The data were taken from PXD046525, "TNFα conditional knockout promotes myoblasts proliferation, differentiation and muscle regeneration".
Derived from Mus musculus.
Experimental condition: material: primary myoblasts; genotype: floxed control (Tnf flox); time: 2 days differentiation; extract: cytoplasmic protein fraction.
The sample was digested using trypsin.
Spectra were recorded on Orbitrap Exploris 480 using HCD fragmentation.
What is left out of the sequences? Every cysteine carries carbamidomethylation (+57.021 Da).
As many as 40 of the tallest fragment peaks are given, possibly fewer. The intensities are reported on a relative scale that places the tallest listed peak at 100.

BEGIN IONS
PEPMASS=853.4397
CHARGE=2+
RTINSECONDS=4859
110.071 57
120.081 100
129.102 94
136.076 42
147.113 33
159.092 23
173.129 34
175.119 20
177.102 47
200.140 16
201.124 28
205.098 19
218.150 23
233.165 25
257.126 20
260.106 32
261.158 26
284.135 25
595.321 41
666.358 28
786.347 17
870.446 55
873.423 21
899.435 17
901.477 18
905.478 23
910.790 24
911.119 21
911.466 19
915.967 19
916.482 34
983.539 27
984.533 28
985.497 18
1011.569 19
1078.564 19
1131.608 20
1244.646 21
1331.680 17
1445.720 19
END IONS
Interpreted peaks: 110.071 (imm(H)), 120.081 (imm(F)), 233.165 (a2), 261.158 (b2), 284.135 (y2), 595.321 (y5), 666.358 (y6), 870.446 (y8), 983.539 (y9), 1244.646 (y12), 1331.680 (y13), 1445.720 (y14)
Ranked matches: {"FLNSGGFIGFAPTIHQ": "confident, 99%"}
Modifications: none
Molecular formula: C81H116N20O21
Intensity explained: 37%
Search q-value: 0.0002
Protein: Multifunctional procollagen lysine hydroxylase and glycosyltransferase LH3 (Plod3, Q9R0E1)
Location: 166-181
Cleavage: one end was not made by the enzyme
Order not fixed by the main ion series: F1-L2, G5-F7, G9-F10, P12-I14, H15-Q16